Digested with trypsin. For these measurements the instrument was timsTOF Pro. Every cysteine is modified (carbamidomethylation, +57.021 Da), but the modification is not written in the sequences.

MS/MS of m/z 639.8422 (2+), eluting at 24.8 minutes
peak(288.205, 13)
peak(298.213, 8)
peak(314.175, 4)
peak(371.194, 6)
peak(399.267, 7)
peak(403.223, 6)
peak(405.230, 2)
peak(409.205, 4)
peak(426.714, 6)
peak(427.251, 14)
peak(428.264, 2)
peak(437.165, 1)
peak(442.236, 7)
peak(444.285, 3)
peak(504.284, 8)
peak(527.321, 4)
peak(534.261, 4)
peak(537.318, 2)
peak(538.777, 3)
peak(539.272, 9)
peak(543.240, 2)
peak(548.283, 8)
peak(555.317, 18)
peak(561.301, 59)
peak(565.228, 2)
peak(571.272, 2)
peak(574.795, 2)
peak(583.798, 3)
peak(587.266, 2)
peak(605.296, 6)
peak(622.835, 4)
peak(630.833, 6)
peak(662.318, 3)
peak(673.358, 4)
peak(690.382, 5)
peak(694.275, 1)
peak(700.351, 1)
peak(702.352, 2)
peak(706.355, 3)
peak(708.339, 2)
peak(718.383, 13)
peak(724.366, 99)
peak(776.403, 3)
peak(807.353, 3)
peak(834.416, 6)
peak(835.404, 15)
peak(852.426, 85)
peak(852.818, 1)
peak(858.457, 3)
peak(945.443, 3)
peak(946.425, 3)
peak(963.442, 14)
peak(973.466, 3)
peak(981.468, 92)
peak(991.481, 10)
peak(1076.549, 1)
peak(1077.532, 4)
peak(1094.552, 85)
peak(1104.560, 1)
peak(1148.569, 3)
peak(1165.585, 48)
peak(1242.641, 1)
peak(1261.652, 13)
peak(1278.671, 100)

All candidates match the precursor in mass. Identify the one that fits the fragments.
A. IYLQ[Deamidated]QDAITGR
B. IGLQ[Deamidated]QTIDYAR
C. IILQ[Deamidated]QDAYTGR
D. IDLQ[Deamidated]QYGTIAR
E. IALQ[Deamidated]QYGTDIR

Option E: IALQ[Deamidated]QYGTDIR. The matched b and y ions number 2 for A, 2 for B, 2 for C, 2 for D and 15 for E.

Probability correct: 99%
What each peak is: parent 1278.671 | y6 724.366 | y8 981.468 | y9 1094.552 | y7 852.426 | y5 561.301 | y10 1165.585 | b5 555.317 | y7-NH3 835.404 | y8-H2O 963.442 | b4 427.251 | y2 288.205 | b6 718.383 | b9 991.481 | y9-NH3++ 539.272 | y4 504.284 | b3 298.213 | internal LQ[Deamidated]Q 371.194 | y7-H2O 834.416 | y7++ 426.714 | parent-H2O++ 630.833 | a6 690.382 | internal ALQ[Deamidated] 314.175 | y9-NH3 1077.532 | internal LQ[Deamidated]QY 534.261 | a5 527.321 | y10-NH3 1148.569 | y6-H2O 706.355 | y9-H2O++ 538.777 | b9-H2O 973.466 | internal YGTD 437.165 | b10 1104.560 | y9-H2O 1076.549